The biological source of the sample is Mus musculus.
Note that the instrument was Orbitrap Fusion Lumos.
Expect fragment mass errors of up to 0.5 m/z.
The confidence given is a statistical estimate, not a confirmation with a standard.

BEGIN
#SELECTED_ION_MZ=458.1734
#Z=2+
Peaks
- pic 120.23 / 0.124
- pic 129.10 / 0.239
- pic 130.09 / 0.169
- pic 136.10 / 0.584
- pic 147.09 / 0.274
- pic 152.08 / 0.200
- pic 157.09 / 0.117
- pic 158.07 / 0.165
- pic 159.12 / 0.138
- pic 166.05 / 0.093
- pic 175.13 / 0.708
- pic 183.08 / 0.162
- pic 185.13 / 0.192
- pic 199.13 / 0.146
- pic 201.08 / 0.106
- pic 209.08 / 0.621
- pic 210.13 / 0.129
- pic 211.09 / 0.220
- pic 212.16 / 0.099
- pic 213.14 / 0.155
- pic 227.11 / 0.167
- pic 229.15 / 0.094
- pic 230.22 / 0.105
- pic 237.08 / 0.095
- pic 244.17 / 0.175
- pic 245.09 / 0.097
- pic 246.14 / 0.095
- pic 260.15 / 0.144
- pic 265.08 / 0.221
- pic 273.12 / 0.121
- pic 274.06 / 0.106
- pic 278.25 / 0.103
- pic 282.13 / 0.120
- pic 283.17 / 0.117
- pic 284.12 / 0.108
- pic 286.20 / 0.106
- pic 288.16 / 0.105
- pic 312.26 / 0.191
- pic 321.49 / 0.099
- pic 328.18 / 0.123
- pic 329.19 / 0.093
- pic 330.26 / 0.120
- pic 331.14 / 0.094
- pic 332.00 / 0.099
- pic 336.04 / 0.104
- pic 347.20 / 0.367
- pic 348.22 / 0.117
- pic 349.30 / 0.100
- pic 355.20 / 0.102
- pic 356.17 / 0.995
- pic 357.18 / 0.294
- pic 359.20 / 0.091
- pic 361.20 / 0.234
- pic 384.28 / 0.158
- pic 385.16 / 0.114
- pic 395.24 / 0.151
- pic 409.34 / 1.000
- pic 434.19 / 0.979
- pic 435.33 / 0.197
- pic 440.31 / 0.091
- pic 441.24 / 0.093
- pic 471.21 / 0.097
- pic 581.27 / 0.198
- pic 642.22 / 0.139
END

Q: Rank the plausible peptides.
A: IC[Carbamidomethyl]GGGDT[Phospho]R, high, 95%

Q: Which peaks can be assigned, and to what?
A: 157.09 [y1-18]; 175.13 [y1]; 356.17 [y2]; 357.18 [y2 M+1]; 409.34 [precursor-98(2+)]; 471.21 [y3]; 642.22 [y6]

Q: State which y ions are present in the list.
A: y1, y2, y3 and y6.